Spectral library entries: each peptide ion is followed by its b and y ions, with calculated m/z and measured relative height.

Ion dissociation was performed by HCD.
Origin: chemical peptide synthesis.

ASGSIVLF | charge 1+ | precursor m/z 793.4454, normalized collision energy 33
628.366,127 = b7
515.282,745 = b6
416.214,999 = b5
303.130,854 = b4
279.170,291 = y2
216.098,73 = b3
159.076,164 = b2

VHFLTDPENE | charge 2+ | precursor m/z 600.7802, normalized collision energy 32
1053.500,60 = b9
939.457,260 = b8
810.414,70 = b7
713.362,999 = b6
598.335,130 = b5
497.287,230 = b4
488.199,110 = y4
405.711,60 = b7++
384.203,659 = b3
262.103,320 = y2
237.135,579 = b2
148.060,200 = y1

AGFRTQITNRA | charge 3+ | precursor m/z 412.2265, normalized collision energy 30
803.437,40 = y7
702.389,20 = y6
661.342,140 = b6
582.318,999 = y10++
574.331,220 = y5
573.312,50 = b10++
553.807,430 = y9++
533.283,50 = b5
480.273,70 = y8++
461.247,440 = y4
432.235,20 = b4
360.199,110 = y3
246.156,10 = y2
129.066,90 = b2

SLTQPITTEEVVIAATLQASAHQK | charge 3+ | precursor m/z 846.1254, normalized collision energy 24
1337.754,20 = y13
1238.685,30 = y12
1168.626,40 = y22++
1125.601,50 = y11
1118.103,40 = y21++
1054.564,999 = y10
1054.073,969 = y20++
1005.547,30 = y19++
983.527,30 = y9
949.005,90 = y18++
898.481,50 = y17++
882.479,20 = y8
847.957,20 = y16++
769.395,20 = y7
641.337,20 = y6
570.299,10 = y5
430.230,60 = b4
302.171,60 = b3
275.171,10 = y2
201.123,140 = b2